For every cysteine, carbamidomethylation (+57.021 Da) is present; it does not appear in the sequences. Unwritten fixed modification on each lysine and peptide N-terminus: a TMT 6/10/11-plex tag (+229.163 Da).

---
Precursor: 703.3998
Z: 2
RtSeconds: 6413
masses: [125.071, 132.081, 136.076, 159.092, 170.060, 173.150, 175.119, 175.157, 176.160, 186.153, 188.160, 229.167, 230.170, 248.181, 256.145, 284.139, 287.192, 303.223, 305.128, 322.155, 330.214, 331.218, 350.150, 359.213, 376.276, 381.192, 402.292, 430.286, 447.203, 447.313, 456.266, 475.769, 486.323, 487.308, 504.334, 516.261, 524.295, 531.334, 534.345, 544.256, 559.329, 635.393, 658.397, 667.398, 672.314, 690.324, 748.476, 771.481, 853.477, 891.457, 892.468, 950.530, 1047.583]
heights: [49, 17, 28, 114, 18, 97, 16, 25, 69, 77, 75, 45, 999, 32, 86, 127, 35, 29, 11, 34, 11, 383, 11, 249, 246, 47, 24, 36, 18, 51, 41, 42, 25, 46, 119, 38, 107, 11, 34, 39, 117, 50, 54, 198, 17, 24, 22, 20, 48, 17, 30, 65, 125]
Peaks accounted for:
* 136.076 = Y immonium
* 159.092 = W immonium
* 230.170 = tag ion
* 256.145 = int(PW-CO)
* 284.139 = int(PW)
* 322.155 = int(WY-CO)
* 331.218 = a1
* 350.150 = int(WY)
* 359.213 = b1
* 376.276 = y1
* 381.192 = int(PPW)
* 447.203 = int(PWY)
* 456.266 = b2
* 475.769 = y5++
* 486.323 = y2-H2O
* 487.308 = y2-NH3
* 504.334 = y2
* 524.295 = y6++
* 544.256 = int(PPWY)
* 667.398 = y3
* 672.314 = int(PPWYQ)
* 853.477 = y4
* 950.530 = y5
* 1047.583 = y6
Putative IDs:
1. EPPWYQK, 0.99
PTMs: only the fixed ones
Precursor error: +3.1 ppm
Explained intensity: 74%
Bond coverage: 6 of 6
Taxon: Emiliania huxleyi

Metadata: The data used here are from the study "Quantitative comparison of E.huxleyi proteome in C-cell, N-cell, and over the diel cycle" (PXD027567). The specimen is from Emiliania huxleyi. Proteolytic enzyme: trypsin. Tandem mass spectra were obtained on Q Exactive HF by means of HCD fragmentation.